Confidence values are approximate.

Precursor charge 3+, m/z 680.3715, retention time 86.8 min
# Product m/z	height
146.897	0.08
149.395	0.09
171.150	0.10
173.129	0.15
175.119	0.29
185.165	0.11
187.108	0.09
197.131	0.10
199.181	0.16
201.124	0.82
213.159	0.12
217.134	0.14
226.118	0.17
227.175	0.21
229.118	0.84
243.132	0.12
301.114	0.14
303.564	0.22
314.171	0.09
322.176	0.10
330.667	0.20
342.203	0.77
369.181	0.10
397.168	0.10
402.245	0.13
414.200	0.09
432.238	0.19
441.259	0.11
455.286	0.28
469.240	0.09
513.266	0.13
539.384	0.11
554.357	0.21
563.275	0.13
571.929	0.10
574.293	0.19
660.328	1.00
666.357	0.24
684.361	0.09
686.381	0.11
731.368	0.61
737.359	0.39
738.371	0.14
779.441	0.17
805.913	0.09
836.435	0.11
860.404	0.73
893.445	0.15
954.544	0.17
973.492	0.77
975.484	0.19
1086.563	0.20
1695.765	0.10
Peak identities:
175.119: y1 +R
432.238: y3 +AW
563.275: y4 +M
660.328: y5 +P
330.667: y5^2
731.368: y6 +A
860.404: y7 +E
973.492: y8 +I
1086.563: y9 +I
229.118: b2 +DI
342.203: b3 +L
455.286: b4 +I
554.357: b5 +V
201.124: a2
185.165: int. IV-CO
199.181: int. IL-CO
213.159: int. IV
227.175: int. IL
243.132: int. EI
301.114: int. GNE
314.171: int. IEA
414.200: int. GNEI
Candidate peptides:
  DILIVVGNEIIEAPMAWR, 0.99
Explained intensity: 66%
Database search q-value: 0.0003
Residues whose order the peaks leave open: D1-I2, V6-E9, A16-W17

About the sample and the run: Biological source: Bos taurus. Recorded for this sample: strain: German Holstein; material: kidney cortex and medulla; medium: total mixed ration, 15% crude protein. Protein digestion was performed with trypsin. Instrument of acquisition: Q Exactive HF.